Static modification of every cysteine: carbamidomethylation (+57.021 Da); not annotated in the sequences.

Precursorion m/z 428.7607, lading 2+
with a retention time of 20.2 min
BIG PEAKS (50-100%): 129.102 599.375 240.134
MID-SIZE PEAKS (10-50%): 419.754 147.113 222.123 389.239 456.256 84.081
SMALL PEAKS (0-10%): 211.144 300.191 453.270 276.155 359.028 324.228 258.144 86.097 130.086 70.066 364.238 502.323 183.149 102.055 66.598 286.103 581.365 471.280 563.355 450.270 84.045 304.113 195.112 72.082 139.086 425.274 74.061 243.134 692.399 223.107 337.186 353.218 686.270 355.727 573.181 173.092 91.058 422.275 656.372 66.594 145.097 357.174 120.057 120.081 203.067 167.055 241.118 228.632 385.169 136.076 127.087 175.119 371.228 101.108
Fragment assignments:
129.102 y1-H2O
599.375 y5
240.134 b2-H2O
419.754 precursor-H2O++
147.113 y1
389.239 y3
84.081 Imm-K-NH3
211.144 int. PL
300.191 y5++
453.270 int. PLLE
276.155 y2
324.228 int. PLL
258.144 b2
86.097 Imm-L/I
130.086 y1-NH3
70.066 Imm-P
364.238 y6++
502.323 y4
183.149 int. PL-CO
102.055 a1
581.365 b5
563.355 b5-H2O
450.270 b4-H2O
84.045 Imm-E-H2O
243.134 int. LE
692.399 b6-H2O
337.186 b3-H2O
355.727 y6-NH3++
241.118 b2-NH3
371.228 y3-H2O
101.108 Imm-K
Rank 1: EKPLLEK
Confidence: 0.99
Formula: C39H69N9O12
Calculated mass: 855.5066 Da
Mass error: +0.3 ppm
Explained intensity: 84%
Bonds covered: 6 of 6
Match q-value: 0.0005
Protein: Albumin (ALB, P02768)
Protein positions: 304-310
Species: Homo sapiens
Observed mass: 855.507 Da
Cleavage: one end was not made by the enzyme
Stretches of unproven order: none

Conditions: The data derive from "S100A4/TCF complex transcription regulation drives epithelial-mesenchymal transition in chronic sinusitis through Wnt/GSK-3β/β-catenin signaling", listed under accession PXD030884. Organism: Homo sapiens. Recorded for this sample: material: nasal mucosa tissue; clinical group: chronic rhinosinusitis. Protein cleavage by trypsin. Recorded with HCD fragmentation (instrument: Q Exactive HF).